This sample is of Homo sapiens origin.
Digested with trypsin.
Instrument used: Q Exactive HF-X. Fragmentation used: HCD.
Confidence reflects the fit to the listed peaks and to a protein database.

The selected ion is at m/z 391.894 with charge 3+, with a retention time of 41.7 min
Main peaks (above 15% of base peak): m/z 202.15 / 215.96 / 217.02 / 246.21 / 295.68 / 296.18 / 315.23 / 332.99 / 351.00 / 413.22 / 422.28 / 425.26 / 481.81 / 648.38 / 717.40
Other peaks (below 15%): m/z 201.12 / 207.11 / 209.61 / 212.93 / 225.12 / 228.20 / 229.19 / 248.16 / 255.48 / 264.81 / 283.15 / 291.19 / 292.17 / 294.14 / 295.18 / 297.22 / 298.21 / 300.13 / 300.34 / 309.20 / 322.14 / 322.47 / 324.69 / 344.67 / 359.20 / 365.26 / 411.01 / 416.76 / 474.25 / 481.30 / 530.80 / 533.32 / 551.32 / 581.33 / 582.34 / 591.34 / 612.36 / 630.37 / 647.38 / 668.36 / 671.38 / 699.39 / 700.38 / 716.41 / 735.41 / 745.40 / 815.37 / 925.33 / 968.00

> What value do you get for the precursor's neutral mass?
Subtract 1.00728 from the m/z and multiply the result by 3: 1172.660 Da.

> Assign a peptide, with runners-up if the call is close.
ILK[+4.0251]S[+79.9663]PEIQR[+6.0201] (0.99)

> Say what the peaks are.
{"int LK[+4.0251]": 246.21, "y2-18": 291.19, "y2-17": 292.17, "int K[+4.0251]S[+79.9663]": 300.13, "y2": 309.20, "y5^2+": 324.69, "y6-98^2+": 359.20, "y3": 422.28, "y7-98^2+": 425.26, "y7^2+": 474.25, "y8-98^2+": 481.81, "y8^2+": 530.80, "y4-18": 533.32, "y4": 551.32, "y5-18": 630.37, "y5": 648.38, "y6-98": 717.40, "y6": 815.37}